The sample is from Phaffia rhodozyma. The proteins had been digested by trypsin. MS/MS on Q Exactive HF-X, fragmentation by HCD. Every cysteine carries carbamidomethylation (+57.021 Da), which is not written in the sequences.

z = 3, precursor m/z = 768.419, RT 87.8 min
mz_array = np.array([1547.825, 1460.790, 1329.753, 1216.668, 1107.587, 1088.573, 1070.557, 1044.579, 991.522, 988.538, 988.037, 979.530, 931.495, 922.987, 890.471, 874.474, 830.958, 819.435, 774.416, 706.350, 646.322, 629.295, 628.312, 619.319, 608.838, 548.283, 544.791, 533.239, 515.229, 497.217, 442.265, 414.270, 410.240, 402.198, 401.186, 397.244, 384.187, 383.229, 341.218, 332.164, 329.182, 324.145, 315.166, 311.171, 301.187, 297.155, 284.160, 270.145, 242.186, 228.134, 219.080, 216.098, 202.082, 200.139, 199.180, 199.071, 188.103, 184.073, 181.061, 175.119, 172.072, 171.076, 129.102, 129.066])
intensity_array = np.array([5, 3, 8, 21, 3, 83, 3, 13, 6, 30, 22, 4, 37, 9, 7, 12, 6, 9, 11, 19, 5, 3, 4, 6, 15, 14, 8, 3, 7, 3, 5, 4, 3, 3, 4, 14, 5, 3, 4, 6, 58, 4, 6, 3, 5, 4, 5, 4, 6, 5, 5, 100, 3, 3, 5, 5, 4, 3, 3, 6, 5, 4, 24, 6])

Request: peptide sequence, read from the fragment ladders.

Precursor neutral mass is 2302.235 Da (m/z 768.419, charge state 3+).

With water plus a proton (19.018) as the starting point, the y ladder from the C-terminus reads:
y1 175.119: +156.101 = R
y(n) 548.283: +373.164 = unidentified residues
y(n) 619.319: +71.036 = A
y(n) 706.350: +87.031 = S
y(n) 819.435: +113.085 = L/I
y(n) 890.471: +71.036 = A
y(n) 991.522: +101.051 = T
y(n) 1088.573: +97.051 = P
y(n) 1216.668: +128.095 = K
y(n) 1329.753: +113.085 = L/I
y(n) 1460.790: +131.037 = M
y(n) 1547.825: +87.035 = S
From the final y ion to the full peptide (MH+): 755.42 = unidentified residues

b-ion series, N-terminus onward, starting at 1.007 (a proton):
b2 216.098: +215.091 = tentatively N + T, or Q + S, order unknown
b3 329.182: +113.084 = L/I
b4 442.265: +113.083 = L/I

From b 442.265, y 1547.825 and the neutral mass: 314.16 = tentatively K + W, order unknown

From these steps alone: {215.091}LL{314.16}SMLKPTALSA{373.164}R. Any L could be I.

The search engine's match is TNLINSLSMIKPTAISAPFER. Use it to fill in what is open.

Gap 215.091 -> TN (215.091)
Gap 314.16 -> NSL (314.159)
Gap 373.164 -> PFE (373.164)
Total: 2302.236 Da calculated, 2302.235 Da from the precursor.

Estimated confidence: 0.99
Fragment ions:
216.098: b2
1088.573: y10
329.182: b3
931.495: y17++
988.538: y18++ M+1
988.037: y18++
1216.668: y11
706.350: y6
608.838: y11++
548.283: y4
1044.579: y19++
874.474: y16++
774.416: y14++
922.987: y17-NH3++
819.435: y7
1329.753: y12
544.791: y10++
890.471: y8
242.186: int(IK)
830.958: y15++
175.119: y1
315.166: int(INS)
619.319: y5
332.164: int(LSM)
991.522: y9
442.265: b4
228.134: int(NL)
199.071: b2-NH3
301.187: a3
1547.825: y14
219.080: int(SM)
341.218: int(NLI)
188.103: a2
979.530: y18-NH3++
297.155: int(INS-H2O)
414.270: a4
270.145: int(PTA)
1460.790: y13
311.171: b3-H2O
402.198: int(NSLS)
184.073: int(NS-H2O)
200.139: int(NL-CO)
202.082: int(NS)
1070.557: b10-NH3
383.229: int(PTAI)